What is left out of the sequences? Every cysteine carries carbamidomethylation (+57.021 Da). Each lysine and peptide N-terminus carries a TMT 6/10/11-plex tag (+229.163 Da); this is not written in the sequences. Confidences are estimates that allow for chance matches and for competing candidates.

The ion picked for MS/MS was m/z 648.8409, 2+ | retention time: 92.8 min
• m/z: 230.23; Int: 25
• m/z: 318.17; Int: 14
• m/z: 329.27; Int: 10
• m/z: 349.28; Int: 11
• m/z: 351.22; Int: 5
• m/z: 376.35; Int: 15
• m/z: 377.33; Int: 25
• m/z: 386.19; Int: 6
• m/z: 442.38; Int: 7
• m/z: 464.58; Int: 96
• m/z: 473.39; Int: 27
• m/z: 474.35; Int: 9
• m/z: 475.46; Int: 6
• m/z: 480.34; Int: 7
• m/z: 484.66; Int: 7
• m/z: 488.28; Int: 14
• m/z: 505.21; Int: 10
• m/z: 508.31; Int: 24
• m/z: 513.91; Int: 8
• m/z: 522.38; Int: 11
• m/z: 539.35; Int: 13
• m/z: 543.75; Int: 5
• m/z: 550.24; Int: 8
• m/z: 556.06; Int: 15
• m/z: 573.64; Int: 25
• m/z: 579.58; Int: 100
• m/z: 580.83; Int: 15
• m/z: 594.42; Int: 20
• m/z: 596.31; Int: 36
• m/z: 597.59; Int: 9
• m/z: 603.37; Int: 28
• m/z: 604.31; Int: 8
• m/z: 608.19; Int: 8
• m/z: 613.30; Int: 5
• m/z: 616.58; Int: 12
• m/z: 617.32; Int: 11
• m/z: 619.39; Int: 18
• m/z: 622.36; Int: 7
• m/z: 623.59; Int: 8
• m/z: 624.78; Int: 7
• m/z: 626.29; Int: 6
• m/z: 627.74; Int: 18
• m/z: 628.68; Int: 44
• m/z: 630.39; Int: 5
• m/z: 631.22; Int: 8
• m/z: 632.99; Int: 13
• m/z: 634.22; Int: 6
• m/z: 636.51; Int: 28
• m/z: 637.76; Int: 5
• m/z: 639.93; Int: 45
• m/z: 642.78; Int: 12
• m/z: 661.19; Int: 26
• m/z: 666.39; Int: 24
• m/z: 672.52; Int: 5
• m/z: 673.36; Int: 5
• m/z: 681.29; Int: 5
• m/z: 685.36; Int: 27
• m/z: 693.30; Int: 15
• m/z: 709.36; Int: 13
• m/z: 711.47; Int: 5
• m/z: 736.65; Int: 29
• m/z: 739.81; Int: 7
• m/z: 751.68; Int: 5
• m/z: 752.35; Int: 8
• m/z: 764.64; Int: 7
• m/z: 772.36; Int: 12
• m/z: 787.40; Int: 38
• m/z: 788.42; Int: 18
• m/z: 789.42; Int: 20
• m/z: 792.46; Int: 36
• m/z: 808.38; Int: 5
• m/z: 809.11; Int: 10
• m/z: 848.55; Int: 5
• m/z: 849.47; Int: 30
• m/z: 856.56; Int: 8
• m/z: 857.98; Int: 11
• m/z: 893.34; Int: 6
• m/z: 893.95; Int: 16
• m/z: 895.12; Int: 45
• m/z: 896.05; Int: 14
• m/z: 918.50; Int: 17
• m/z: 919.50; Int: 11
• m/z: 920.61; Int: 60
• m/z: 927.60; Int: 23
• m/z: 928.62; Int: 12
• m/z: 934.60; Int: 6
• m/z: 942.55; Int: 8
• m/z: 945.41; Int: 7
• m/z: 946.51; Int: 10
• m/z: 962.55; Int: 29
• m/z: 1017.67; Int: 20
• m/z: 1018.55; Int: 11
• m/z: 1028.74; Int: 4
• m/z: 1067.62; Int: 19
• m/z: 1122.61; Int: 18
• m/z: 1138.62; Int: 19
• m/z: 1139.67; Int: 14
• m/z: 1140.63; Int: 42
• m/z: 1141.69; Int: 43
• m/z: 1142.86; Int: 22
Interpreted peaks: 318.17 y2-NH3, 349.28 a1, 377.33 b1, 480.34 a2, 488.28 y4-NH3, 505.21 y4, 508.31 b2, 619.39 b3-NH3, 636.51 b3, 639.93 precursor-H2O(2+), 693.30 b4, 772.36 y7-NH3, 789.42 y7, 792.46 b5, 849.47 b6, 920.61 y8, 934.60 a7, 962.55 b7, 1122.61 b8
Putative peptide: FMQGVGLCR (99%)
Mass error: -0.7 ppm | Cleavages seen: 8 of 8 | Protein match: UPF0160 protein C27H6.8 (PAPYR_5828, A0ABQ8UJ46) | Precursor neutral mass: 1295.667 Da | Stretches of unproven order: none

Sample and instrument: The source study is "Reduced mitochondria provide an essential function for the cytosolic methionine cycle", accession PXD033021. The sample was taken from Paratrimastix pyriformis. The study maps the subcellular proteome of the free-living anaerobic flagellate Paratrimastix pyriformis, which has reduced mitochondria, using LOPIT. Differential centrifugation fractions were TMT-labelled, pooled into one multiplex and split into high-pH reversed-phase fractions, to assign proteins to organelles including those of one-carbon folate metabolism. The sample: material: cells; tmt channels: differential centrifugation subcellular fractions (LOPIT). The digesting enzyme was trypsin. The instrument was Orbitrap Fusion, and the fragmentation method was CID. Fragments were measured at unit resolution, so match them within 0.5 m/z.